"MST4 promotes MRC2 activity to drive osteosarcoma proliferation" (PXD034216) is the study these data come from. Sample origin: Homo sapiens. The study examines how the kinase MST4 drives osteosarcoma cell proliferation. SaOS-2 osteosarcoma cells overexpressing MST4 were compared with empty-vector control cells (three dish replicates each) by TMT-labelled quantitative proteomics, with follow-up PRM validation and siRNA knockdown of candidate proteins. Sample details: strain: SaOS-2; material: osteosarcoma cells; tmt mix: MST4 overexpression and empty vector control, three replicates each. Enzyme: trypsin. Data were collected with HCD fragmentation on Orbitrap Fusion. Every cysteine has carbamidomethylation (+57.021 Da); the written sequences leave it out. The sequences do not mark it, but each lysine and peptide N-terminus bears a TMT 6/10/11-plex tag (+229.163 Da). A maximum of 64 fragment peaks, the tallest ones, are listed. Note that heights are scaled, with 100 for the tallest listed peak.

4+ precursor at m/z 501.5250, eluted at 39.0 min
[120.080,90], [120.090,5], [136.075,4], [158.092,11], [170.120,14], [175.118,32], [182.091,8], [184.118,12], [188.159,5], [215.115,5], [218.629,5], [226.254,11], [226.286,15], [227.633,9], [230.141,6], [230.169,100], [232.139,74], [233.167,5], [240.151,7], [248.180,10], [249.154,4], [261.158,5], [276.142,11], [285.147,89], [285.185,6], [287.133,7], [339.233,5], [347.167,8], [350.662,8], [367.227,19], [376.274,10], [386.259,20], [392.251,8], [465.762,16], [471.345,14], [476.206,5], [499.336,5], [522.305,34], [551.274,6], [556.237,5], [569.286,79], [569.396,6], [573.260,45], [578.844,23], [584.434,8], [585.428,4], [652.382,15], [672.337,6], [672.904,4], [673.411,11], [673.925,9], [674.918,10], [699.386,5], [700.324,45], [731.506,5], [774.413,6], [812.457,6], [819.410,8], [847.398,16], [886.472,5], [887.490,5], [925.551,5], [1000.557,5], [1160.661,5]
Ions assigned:
175.118,y(1)
232.139,y(2)
347.167,y(3)
476.206,y(4)
573.260,y(5)
287.133,y(5)++
465.762,y(6)++
522.305,y(7)++
578.844,y(8)++
652.382,y(9)++
367.227,b(1)
184.118,b(1)++
227.633,b(2)++
569.286,b(3)
285.147,b(3)++
700.324,b(4)
350.662,b(4)++
847.398,b(5)
886.472,b(11)++
158.092,y(1)-NH3
215.115,y(2)-NH3
556.237,y(5)-NH3
218.629,b(2)-H2O++
551.274,b(3)-H2O
276.142,b(3)-H2O++
339.233,a(1)
261.158,int(FL)
471.345,int(LK)
584.434,int(LLK)
699.386,int(KPED)
120.080,immonium F
230.169,whole tag
Candidate: HSDMFLLKPEDGR
Certainty: secure
Monoisotopic mass: 2002.0712 Da; Taxon: Homo sapiens; Measured neutral mass: 2002.071 Da